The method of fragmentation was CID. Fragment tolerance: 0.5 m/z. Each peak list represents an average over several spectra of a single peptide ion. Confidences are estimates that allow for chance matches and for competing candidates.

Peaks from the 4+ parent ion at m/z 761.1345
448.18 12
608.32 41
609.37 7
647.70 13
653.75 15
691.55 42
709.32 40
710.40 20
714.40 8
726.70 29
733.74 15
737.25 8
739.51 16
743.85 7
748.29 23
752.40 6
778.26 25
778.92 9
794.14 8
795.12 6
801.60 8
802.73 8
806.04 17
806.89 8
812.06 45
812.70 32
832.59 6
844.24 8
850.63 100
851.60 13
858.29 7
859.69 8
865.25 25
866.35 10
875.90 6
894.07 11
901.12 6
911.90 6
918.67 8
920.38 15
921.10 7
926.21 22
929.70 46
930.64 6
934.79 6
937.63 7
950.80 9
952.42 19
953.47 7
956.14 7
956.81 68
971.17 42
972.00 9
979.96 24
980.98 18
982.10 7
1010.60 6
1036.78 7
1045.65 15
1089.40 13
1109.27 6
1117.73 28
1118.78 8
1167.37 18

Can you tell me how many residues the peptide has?
25 amino acid residues.

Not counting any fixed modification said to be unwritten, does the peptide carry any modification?
Yes, report an iTRAQ 8-plex tag on the N-terminus, carbamidomethylation on C22 and carbamidomethylation on C23.

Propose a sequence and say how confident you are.
* (itraq8)-LSTPSFGDLNHLISATMSGVTC(cam)C(cam)LR (very high, 99%)

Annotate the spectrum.
850.63 is b13^2+, 929.70 is b15^2+, 971.17 is b16-H2O^2+, 608.32 is y4, 709.32 is y5, 812.70 is y22^3+, 1117.73 is b19^2+ or y20-H2O^2+, 865.25 is y7, 979.96 is b16^2+, 710.40 is y5 isotope, 952.42 is y8, 1045.65 is b17^2+, 1089.40 is b18^2+, 448.18 is y3, 894.07 is b14^2+, 866.35 is y7 isotope, 794.14 is b12^2+, 937.63 is b6, 609.37 is y4 isotope, 953.47 is y8 isotope

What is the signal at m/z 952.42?
m/z 952.42 is assigned as y8, that is, the last 8 residues (SGVTCCLR), charge 1+.